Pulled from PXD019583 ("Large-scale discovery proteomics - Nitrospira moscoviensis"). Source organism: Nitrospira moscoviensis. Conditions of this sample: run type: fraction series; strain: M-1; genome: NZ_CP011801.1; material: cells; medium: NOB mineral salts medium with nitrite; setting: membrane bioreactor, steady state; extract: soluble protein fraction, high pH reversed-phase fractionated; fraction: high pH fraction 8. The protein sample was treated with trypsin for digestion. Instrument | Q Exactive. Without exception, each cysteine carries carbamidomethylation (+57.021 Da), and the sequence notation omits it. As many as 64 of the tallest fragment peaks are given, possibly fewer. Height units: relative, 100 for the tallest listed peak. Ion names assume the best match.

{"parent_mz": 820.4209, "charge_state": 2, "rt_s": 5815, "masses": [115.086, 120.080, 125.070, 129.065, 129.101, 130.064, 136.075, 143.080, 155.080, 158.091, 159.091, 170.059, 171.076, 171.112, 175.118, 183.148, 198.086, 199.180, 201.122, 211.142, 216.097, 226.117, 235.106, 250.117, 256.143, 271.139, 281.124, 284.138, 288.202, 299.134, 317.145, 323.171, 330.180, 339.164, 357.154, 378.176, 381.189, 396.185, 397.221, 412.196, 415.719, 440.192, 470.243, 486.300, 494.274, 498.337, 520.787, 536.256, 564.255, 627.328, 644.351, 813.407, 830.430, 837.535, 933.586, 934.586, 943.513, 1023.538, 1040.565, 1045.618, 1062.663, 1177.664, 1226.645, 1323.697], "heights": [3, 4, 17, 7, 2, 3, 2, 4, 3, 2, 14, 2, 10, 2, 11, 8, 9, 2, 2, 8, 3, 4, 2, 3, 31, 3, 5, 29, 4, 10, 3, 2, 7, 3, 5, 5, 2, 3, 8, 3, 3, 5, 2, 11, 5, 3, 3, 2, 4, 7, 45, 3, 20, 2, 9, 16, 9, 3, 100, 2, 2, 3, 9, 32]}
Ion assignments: 175.118 is y1 | 288.202 is y2 | 644.351 is y5 | 830.430 is y6 | 943.513 is y7 | 1040.565 is y8 | 520.787 is y8++ | 1226.645 is y9 | 1323.697 is y10 | 129.065 is b2 | 216.097 is b3 | 317.145 is b4 | 158.091 is y1-NH3 | 627.328 is y5-NH3 | 813.407 is y6-NH3 | 1023.538 is y8-NH3 | 198.086 is b3-H2O | 299.134 is b4-H2O | 396.185 is b5-H2O | 183.148 is internal PL-CO | 211.142 is internal PL | 256.143 is internal PW-CO | 284.138 is internal PW | 357.154 is internal PMQ | 381.189 is internal PWP | 397.221 is internal WPL | 470.243 is internal PMQL | 494.274 is internal PWPL | 159.091 is W immonium
Best hit: AGSTPWPLWPMQLR (prob. 99%)
Theoretical neutral mass: 1638.8341 Da
Mass error: -4.2 ppm
Matched intensity: 71%
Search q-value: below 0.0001
Protein match: Glutamate synthase [NADPH] small chain (gltD, A0A0K2GGQ9)
Protein positions: 325-338
Measured neutral mass: 1638.827 Da
Order not fixed by the main ion series: A1-G2, P10-Q12